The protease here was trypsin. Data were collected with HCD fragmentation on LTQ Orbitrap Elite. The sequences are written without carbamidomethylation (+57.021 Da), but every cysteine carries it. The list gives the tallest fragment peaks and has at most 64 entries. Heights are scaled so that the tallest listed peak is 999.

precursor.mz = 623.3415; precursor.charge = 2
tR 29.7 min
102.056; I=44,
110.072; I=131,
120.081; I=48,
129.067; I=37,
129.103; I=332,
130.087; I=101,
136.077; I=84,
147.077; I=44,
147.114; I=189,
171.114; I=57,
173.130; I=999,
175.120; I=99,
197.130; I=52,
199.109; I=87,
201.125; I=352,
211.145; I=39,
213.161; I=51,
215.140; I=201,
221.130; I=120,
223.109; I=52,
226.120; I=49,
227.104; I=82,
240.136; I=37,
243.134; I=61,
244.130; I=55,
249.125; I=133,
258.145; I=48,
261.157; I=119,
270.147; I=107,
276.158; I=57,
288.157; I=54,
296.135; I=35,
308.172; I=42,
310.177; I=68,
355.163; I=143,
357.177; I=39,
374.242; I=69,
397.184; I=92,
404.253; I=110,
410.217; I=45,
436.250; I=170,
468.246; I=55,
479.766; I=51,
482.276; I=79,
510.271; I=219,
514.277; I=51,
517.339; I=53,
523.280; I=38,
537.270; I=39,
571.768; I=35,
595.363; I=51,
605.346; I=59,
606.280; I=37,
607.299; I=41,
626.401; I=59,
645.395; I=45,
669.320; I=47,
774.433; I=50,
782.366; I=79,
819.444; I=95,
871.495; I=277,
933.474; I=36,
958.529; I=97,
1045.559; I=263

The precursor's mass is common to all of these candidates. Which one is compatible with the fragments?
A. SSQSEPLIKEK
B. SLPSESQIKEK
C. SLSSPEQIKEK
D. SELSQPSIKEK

C. b and y ions that find a matching peak: 4 for A, 8 for B, 14 for C and 4 for D.

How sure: 99%
Peak annotations:
173.130  a2
201.125  b2
129.103  y1-H2O
871.495  y7
1045.559  y9
147.114  y1
436.250  y7 2+
355.163  internal PEQ
404.253  y3
270.147  b3-H2O
130.087  y1-NH3
958.529  y8
199.109  internal PE-CO
227.104  internal PE
276.158  y2
468.246  internal PEQI
288.157  b3
517.339  y4
514.277  y9-H2O 2+
479.766  y8 2+
774.433  y6
258.145  y2-H2O
645.395  y5
102.056  immonium E
357.177  b4-H2O
523.280  y9 2+